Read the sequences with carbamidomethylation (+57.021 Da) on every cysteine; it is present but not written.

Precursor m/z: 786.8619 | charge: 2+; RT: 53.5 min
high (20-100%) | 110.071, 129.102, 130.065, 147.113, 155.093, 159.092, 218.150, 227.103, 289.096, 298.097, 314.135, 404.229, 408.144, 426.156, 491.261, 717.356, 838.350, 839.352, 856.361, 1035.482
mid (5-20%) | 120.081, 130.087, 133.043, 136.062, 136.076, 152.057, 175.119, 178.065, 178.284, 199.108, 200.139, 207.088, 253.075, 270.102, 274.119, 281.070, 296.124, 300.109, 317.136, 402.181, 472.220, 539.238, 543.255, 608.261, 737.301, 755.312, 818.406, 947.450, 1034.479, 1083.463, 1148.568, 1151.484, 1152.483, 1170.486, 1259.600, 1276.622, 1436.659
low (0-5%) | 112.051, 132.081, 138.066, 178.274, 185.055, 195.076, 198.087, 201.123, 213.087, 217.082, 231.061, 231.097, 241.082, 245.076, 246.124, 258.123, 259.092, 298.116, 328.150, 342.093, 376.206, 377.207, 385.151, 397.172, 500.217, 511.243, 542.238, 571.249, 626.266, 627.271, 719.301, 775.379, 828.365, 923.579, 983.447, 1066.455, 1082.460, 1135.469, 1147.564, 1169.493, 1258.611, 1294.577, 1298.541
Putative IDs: {"HCQLSETPESWAK": "99%"}
Modified residues: only the fixed ones; Calculated monoisotopic mass: 1571.7038 Da; Mass error: +3.4 ppm; Bond coverage: 10 of 12; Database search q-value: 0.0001; Taxon: Mus musculus; Neutral mass: 1571.709 Da; Stretches of unproven order: H1-C2, P8-E9
Peak labels: 110.071 H immonium, 298.097 b2, 159.092 W immonium, 717.356 y6, 218.150 y2, 129.102 y1-H2O, 147.113 y1, 408.144 b3-H2O, 491.261 y4, 856.361 b7, 426.156 b3, 289.096 internal-CQ, 314.135 internal-PES, 839.352 b7-H2O iso1, 227.103 internal-PE, 838.350 b7-H2O, 404.229 y3, 539.238 b4, 296.124 internal-PES-H2O, 130.087 y1-NH3, 755.312 b6, 1034.479 y9, 818.406 y7, 270.102 a2, 402.181 internal-CQL, 199.108 internal-TP, 1151.484 b10-H2O, 133.043 C(cam) immonium, 274.119 internal-SW, 947.450 y8, 608.261 b5-H2O, 200.139 y2-H2O, 737.301 b6-H2O, 246.124 internal-SW-CO, 328.150 internal-ETP, 511.243 a4, 571.249 internal-PESWA, 1147.564 y10, 500.217 internal-PESW, 201.123 y2-NH3, 626.266 b5, 828.365 a7, 1082.460 b9, 213.087 internal-ET-H2O, 217.082 internal-SE, 231.097 internal-ET, 1169.493 b10, 258.123 internal-WA

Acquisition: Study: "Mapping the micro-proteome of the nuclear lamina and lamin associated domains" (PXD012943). Sample organism: Mus musculus. Protein cleavage by trypsin. Acquired on LTQ Orbitrap with HCD.